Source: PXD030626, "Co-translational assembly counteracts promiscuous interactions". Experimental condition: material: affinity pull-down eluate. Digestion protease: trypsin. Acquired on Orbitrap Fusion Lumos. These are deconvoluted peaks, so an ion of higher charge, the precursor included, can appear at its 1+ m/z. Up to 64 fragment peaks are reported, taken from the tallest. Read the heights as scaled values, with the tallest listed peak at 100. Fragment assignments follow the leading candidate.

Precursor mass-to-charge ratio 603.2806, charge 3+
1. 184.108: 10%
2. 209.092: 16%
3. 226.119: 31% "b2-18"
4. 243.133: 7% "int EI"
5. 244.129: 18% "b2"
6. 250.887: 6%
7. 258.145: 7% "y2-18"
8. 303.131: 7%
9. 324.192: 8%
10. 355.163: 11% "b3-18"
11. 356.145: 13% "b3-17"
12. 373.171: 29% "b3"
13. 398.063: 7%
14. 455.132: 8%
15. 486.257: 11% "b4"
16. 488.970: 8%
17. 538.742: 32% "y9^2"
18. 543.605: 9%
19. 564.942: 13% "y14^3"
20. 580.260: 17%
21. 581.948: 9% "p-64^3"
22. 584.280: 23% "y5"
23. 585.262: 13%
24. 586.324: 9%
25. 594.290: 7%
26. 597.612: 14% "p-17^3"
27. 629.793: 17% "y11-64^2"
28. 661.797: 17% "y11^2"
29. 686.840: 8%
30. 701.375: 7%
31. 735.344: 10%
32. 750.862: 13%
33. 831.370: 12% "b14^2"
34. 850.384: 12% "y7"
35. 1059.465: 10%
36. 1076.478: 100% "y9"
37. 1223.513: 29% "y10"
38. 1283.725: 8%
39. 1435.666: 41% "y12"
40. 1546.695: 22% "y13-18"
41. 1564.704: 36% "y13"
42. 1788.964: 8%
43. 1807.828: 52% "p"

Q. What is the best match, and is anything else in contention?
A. {"DKEIVM(ox)PEEHHGNEK": "99%"}